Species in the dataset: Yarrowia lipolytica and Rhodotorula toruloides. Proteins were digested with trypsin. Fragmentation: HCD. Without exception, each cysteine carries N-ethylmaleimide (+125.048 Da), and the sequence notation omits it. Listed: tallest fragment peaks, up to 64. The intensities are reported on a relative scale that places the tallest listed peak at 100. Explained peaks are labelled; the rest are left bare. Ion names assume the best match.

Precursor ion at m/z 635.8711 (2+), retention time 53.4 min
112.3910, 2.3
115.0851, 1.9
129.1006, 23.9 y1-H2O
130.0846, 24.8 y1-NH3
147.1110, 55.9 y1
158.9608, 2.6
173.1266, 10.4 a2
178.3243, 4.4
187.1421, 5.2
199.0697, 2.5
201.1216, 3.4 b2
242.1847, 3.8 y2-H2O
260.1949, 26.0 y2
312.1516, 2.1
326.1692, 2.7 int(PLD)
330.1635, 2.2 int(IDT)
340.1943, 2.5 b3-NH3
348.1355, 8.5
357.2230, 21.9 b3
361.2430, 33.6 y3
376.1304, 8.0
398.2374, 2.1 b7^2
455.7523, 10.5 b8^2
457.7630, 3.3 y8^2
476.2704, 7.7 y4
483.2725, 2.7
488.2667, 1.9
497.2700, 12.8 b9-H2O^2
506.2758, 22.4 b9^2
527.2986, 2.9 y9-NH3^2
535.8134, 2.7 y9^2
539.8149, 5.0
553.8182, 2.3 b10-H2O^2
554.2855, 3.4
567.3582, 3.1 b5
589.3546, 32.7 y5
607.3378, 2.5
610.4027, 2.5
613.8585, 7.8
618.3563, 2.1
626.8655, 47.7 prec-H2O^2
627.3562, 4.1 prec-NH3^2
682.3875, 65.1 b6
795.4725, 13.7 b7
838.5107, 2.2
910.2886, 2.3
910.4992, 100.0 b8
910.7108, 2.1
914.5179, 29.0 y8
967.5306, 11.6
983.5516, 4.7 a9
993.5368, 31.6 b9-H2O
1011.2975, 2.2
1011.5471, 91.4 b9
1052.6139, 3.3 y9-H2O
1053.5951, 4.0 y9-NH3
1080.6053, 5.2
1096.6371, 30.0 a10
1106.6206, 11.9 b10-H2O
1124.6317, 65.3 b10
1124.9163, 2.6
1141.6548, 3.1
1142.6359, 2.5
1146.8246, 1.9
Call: SIRPLDIDTIK
Match probability: 0.99
Could also be: none found
Modified residues: none
Formula: C56H99N15O18
Calculated monoisotopic mass: 1269.7293 Da
Mass error: -1.3 ppm
Matched intensity: 89%
Measured neutral mass: 1269.728 Da
Order not fixed by the main ion series: S1-I2, P4-L5